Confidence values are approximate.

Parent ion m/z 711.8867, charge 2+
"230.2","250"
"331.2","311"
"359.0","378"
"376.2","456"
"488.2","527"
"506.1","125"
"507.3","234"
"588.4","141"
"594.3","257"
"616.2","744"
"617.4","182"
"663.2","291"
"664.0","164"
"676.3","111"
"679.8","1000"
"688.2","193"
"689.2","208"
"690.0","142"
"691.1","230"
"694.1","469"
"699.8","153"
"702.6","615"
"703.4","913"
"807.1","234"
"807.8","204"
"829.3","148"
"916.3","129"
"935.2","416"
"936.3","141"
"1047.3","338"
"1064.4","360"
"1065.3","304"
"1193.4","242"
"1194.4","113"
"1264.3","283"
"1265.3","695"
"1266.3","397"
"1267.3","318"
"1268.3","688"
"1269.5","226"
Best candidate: (tmt)-EEQVNSMK(tmt)
Est. probability: 0.99
Chemical formula: C54[13C]8H105N13[15N]2O20S
Error: -0.1 ppm
Intensity explained: 44%
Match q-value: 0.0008
Order taken from the database: V4-N5
Fragment matches:
331.2  a1
359.0  b1
376.2  y1
488.2  b2
507.3  y2
588.4  a3
594.3  y3
616.2  b3
617.4  b3 isotope
702.6  prec-H2O++
807.1  y5
829.3  b5
916.3  b6
935.2  y6
936.3  y6 isotope
1047.3  b7
1064.4  y7
1065.3  y7 isotope

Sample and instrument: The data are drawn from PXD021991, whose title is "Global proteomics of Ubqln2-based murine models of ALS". The study's record names Homo sapiens and Mus musculus. Conditions of this sample: material: hippocampus; tmt channels: Ubqln2 knockout and wild type littermates mixed; method: TMT10-plex SPS-MS3, Orbitrap Fusion; fraction: 10. The digest was prepared with trypsin. Acquired with CID fragmentation. The fragment scans are low resolution (about ±0.5 m/z).